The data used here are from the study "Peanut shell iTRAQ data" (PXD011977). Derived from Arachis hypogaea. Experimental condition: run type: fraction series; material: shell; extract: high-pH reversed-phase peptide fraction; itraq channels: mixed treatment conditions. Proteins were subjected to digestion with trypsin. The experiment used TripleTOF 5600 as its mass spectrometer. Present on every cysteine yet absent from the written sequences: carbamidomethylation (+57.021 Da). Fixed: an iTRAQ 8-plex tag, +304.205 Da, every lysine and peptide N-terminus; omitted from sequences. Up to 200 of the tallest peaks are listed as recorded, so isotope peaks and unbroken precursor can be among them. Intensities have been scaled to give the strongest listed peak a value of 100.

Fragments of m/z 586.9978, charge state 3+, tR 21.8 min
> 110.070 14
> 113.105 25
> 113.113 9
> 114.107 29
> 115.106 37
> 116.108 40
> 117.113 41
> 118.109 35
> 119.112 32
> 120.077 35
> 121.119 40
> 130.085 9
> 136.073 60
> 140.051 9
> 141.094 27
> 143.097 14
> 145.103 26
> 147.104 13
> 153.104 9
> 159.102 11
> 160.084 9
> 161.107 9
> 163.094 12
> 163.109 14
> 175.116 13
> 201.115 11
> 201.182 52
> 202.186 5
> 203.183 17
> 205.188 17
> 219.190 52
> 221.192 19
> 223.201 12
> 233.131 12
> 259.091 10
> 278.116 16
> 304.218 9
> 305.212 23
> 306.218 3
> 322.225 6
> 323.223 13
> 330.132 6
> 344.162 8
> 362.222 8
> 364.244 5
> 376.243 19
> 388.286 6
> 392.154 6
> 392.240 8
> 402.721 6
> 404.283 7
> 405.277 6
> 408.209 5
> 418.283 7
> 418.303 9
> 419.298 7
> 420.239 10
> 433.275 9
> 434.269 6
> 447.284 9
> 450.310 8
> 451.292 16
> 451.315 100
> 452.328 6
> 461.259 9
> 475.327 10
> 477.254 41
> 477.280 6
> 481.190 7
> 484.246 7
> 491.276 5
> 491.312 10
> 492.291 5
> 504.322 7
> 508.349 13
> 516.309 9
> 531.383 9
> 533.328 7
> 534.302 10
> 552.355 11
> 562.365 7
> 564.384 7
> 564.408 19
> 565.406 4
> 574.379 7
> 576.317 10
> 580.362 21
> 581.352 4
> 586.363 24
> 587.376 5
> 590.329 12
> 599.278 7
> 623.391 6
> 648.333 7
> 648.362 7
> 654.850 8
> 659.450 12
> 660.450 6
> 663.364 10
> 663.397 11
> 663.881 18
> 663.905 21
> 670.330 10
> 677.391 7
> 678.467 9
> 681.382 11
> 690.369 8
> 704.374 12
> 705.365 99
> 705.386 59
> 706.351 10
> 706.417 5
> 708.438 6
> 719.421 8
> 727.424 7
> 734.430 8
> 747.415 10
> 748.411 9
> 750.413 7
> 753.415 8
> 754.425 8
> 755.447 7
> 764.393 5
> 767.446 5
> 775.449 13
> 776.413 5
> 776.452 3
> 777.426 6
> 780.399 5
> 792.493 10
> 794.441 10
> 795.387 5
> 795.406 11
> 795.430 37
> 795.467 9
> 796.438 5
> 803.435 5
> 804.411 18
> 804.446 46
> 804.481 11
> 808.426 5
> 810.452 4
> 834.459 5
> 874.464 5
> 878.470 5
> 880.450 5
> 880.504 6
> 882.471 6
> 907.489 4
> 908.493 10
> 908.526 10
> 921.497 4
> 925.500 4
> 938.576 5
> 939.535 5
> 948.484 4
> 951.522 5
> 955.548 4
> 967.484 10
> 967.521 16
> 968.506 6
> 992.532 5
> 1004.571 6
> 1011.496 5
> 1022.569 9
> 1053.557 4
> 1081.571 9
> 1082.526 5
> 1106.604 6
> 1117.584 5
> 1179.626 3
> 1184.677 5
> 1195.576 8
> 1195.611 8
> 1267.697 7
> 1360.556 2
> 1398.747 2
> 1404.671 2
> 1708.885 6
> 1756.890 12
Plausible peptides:
1) GDLDVYNNLK, very strong, 99%
Molecular formula: C64[13C]14H127N19[15N]2O24
Monoisotopic mass: 1757.9773 Da
Share of listed intensity explained: 33%
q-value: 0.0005
Measured neutral mass: 1757.972 Da
Order not shown by the fragments: G1-D2, L3-D4
Explained peaks: y1 (451.315); y2 (564.408); y4 (792.493); y5 (955.548); b2 (477.254); b4 (705.365); b5 (804.446); b6 (967.521); b8 (1195.576); y4-NH3 (775.449); y7-H2O++ (576.317); y9-H2O++ (690.369); internal YNN (392.154); imm(Y) (136.073); cleaved tag (305.212); reporter (113.105); reporter (113.113); reporter (114.107); reporter (115.106); reporter (116.108); reporter (117.113); reporter (118.109); reporter (119.112); reporter (121.119); cleaved tag isotope (306.218); y4-NH3 isotope (776.452)